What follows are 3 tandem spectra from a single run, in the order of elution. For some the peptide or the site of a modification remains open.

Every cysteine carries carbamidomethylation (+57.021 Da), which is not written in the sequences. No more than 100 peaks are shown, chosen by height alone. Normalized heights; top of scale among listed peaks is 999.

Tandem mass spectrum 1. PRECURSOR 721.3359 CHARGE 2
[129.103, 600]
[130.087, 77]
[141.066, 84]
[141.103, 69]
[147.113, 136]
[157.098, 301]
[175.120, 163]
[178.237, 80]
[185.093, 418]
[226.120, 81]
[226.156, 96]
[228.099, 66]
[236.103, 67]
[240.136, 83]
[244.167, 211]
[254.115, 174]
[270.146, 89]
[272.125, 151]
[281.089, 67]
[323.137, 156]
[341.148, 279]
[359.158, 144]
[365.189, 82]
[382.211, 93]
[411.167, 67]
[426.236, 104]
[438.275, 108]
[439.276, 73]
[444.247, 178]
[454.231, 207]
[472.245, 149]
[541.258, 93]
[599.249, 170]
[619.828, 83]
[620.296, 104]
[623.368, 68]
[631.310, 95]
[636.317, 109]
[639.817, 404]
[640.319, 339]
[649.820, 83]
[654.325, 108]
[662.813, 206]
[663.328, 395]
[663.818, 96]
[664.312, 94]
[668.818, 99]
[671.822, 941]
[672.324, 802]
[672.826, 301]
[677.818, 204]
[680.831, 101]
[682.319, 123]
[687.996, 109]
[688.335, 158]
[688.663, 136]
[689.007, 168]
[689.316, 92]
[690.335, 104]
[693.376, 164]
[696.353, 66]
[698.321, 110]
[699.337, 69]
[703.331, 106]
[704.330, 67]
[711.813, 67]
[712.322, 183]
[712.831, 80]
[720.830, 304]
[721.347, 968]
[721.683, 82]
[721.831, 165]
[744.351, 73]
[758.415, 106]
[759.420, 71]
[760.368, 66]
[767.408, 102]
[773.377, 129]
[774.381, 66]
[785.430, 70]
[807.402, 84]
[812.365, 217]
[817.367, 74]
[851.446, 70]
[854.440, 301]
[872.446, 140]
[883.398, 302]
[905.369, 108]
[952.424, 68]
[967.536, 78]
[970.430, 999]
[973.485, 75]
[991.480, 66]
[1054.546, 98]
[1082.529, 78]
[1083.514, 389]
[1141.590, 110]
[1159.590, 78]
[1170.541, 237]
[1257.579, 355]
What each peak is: [(147.113, "y1+ +K"), (244.167, "y2+ +P"), (411.167, "y3+ +S[Phospho]"), (599.249, "y5+ +TS"), (698.321, "y6+ +V"), (812.365, "y7+ +N"), (883.398, "y8+ +A"), (970.430, "y9+ +S"), (1083.514, "y10+ +L"), (1170.541, "y11+ +S"), (1257.579, "y12+ +S"), (677.818, "y13++ +P"), (185.093, "b2+ +SP"), (272.125, "b3+ +S"), (359.158, "b4+ +S"), (472.245, "b5+ +L"), (744.351, "b8+ +SAN"), (129.103, "y1-H2O+"), (130.087, "y1-NH3+"), (226.156, "y2-H2O+"), (872.446, "y9-H3PO4+"), (952.424, "y9-H2O+"), (1159.590, "y12-H3PO4+"), (668.818, "y13-H2O++"), (254.115, "b3-H2O+"), (341.148, "b4-H2O+"), (454.231, "b5-H2O+"), (541.258, "b6-H2O+"), (157.098, "a2+"), (444.247, "a5+")]
Peptide candidates: {"SPSSLSANVTSS[Phospho]PK": "95%"}
Elemental formula: C56H97N16O26P; Explained intensity: 38%; Cleavages seen: 12 of 13; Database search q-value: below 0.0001

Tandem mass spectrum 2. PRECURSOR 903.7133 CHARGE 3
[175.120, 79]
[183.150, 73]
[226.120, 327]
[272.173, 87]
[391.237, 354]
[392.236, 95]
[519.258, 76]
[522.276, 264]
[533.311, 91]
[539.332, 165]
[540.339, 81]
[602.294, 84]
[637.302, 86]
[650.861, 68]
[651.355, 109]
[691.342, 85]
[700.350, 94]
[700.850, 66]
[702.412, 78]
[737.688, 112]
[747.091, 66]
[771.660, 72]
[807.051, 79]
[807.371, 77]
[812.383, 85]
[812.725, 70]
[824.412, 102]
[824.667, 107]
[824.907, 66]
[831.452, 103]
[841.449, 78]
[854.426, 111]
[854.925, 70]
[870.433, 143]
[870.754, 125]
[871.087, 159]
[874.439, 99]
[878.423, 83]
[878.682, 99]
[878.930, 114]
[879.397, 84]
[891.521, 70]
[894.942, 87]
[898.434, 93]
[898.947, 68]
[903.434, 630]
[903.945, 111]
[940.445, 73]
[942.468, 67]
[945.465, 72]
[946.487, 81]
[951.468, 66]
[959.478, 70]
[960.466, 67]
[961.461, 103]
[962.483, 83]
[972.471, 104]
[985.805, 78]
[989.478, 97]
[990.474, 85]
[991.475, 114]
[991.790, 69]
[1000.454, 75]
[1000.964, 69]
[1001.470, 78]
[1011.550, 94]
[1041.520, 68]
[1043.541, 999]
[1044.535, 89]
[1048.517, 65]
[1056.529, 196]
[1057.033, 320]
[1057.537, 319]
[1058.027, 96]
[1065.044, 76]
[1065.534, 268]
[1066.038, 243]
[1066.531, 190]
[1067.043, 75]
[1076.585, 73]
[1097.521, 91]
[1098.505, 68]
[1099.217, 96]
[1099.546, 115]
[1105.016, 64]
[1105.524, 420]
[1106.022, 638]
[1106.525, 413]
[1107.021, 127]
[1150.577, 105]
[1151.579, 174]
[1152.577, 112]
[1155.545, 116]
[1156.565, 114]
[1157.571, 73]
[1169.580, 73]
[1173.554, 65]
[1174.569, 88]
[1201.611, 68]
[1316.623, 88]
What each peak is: [(175.120, "y1+ +R"), (702.412, "y6+"), (831.452, "y7+ +E"), (946.487, "y8+ +D"), (1043.541, "y9+ +P"), (522.276, "y9++"), (1201.611, "y11+ +SA"), (1316.623, "y12+ +D"), (1044.535, "y9+ 13C")]
Peptide candidates: {"S[Phospho]SSNESFSSNQSADSAPDEETLALR": "30%", "SSSNES[Phospho]FSSNQSADSAPDEETLALR": "15%", "SSS[Phospho]NESFSSNQSADSAPDEETLALR": "15%", "SS[Phospho]SNESFSSNQSADSAPDEETLALR": "15%", "other": "25%"}
Too few site-determining ions to place the modification firmly.

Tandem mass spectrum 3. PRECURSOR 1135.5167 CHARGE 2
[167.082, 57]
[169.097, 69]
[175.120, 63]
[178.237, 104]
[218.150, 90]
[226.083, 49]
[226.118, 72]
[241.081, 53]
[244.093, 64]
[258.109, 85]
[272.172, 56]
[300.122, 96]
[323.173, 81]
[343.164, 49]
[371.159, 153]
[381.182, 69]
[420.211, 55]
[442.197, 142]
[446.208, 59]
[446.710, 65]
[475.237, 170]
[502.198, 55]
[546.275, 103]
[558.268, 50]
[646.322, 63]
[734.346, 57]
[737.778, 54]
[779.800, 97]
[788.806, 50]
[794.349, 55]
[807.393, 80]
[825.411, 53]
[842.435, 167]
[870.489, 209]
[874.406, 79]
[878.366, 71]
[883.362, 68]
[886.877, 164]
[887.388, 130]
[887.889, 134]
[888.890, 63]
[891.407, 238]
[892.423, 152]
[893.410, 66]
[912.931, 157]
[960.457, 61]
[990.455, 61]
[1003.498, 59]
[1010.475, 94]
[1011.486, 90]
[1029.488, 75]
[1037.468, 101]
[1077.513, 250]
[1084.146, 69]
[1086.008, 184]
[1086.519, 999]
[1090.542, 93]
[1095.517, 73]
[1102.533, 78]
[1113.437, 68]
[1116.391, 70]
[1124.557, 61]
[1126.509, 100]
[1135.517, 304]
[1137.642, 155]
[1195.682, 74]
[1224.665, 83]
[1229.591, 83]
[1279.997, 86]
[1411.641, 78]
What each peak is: [(218.150, "y2+ +AK"), (475.237, "y4+ +PC"), (546.275, "y5+ +A"), (870.489, "y8+ +PVK"), (1137.642, "y11+ +PGL"), (1224.665, "y12+ +S"), (912.931, "y18-H3PO4++"), (1086.519, "prec-H3PO4++"), (1126.509, "prec-H2O++"), (300.122, "internal DSP")]
Peptide candidates: {"FSIGS[Phospho]DEDDSPGLPVKAPCAK": "45%", "FSIGSDEDDS[Phospho]PGLPVKAPCAK": "30%", "FS[Phospho]IGSDEDDSPGLPVKAPCAK": "10%"}
Too few site-determining ions to place the modification firmly.

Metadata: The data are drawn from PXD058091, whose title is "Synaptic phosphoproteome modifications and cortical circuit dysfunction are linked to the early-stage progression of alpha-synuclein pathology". The sample derives from Mus musculus. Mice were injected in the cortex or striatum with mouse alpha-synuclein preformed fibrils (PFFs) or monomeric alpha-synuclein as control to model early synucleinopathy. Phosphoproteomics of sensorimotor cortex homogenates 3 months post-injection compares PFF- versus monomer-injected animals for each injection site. Sample details: strain: C57; material: sensorimotor cortex homogenate; treatment: alpha-synuclein preformed fibrils; time: 3 months post-injection; extract: phosphopeptide enrichment (PolyMAC). The proteins had been digested by trypsin. Instrument: Orbitrap Fusion Lumos; fragmentation: HCD.